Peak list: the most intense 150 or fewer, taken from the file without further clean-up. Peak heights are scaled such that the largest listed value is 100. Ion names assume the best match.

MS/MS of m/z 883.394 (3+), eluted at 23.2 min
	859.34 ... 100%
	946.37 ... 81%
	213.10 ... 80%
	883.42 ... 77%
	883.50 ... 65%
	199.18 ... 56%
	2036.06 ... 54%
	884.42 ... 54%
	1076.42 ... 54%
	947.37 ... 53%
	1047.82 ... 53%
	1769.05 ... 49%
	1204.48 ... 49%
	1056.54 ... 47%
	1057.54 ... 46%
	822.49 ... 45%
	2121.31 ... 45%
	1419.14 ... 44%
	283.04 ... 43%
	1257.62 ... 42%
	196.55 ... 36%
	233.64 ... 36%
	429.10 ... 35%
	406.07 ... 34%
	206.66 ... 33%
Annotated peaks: 213.10 (y2), 859.34 (y8), 946.37 (y9), 1056.54 (b9), 1257.62 (b12), 199.18 (a2), 947.37 (y9 isotope), 1057.54 (b9 isotope)
Assignment: LLNDRNTTQGGSSTQESSTEEEAHG [weak]
Neutral mass: 2647.160 Da

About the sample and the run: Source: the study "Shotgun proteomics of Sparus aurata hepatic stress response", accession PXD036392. The biological material was derived from Sparus aurata. The sample: material: liver; trial: overcrowding; time: 54 days. The peptides result from digestion with trypsin. Measured on Q Exactive.